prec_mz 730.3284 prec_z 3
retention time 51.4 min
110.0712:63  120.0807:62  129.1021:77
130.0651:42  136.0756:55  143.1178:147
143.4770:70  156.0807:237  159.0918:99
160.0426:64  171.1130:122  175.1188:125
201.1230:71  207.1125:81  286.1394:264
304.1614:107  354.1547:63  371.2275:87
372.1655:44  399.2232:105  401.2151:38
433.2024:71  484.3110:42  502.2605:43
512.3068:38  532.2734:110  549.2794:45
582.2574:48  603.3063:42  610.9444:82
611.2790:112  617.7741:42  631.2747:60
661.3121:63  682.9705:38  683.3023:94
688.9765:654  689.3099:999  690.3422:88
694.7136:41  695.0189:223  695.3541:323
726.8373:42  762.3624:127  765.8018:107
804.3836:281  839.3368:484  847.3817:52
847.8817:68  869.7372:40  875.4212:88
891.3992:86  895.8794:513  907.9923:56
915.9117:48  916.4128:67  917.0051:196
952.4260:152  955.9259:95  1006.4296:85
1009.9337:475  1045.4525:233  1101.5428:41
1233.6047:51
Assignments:
m/z 175.1188: y1 +R
m/z 304.1614: y2 +E
m/z 433.2024: y3 +E
m/z 532.2734: y4 +V
m/z 661.3121: y5 +E
m/z 762.3624: y6 +T
m/z 891.3992: y7 +E
m/z 1006.4296: y8 +D
m/z 765.8018: y12++
m/z 839.3368: y13++ +F
m/z 895.8794: y14++ +L
m/z 952.4260: y15++ +I
m/z 1009.9337: y16++ +D
m/z 1045.4525: y17++ +A
m/z 171.1130: b2 +VA
m/z 286.1394: b3 +D
m/z 399.2232: b4 +I
m/z 512.3068: b5 +L
m/z 143.1178: a2
m/z 371.2275: a4
m/z 484.3110: a5
m/z 120.0807: imm(F)
Assignment: VADILFNEQMDETEVEER plus a sodium ion in place of a proton (+21.982 Da), site not determined
Probability: 0.90
Close rivals: none
Taxon: Caenorhabditis elegans

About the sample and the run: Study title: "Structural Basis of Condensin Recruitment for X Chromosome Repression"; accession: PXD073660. The specimen is from Caenorhabditis elegans. The sample: treatment: BS3 cross-linking; dose: 0.5 mM BS3; extract: in-gel trypsin digest of cross-linked bands. Proteins were proteolysed with trypsin. Analysis was carried out on Orbitrap Ascend.